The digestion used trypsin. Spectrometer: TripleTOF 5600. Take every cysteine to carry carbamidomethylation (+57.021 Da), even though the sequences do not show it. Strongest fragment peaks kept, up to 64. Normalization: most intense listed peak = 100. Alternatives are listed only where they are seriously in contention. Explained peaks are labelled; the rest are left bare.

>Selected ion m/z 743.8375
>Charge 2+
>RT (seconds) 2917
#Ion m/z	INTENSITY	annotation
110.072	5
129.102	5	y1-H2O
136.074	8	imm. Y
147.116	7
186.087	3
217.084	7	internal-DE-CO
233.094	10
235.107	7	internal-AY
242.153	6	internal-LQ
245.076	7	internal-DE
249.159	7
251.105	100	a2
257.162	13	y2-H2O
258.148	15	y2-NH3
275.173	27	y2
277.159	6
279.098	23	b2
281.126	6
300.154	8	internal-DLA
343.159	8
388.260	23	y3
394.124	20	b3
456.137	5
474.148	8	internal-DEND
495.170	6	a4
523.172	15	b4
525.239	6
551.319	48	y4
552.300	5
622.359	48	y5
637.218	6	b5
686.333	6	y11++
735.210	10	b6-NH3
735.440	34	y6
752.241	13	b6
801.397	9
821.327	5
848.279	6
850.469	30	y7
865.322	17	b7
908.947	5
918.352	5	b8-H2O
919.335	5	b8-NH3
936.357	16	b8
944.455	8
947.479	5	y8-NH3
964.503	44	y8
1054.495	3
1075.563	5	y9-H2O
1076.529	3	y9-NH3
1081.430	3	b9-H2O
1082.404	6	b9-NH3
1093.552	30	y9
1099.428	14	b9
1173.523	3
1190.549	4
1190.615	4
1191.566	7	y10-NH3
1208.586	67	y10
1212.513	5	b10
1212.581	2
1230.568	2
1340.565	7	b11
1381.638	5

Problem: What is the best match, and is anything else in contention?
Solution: DYDENDLAYLQK (0.99)

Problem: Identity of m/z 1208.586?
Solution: The signal at m/z 1208.586 is annotated y10: the last 10 residues (DENDLAYLQK), charge 1+.

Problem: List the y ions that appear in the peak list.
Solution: y2, y3, y4, y5, y6, y7, y8, y9, y10 and y11.

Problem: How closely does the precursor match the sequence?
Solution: The m/z should be 743.8385 in theory, so the error is -1.3 ppm.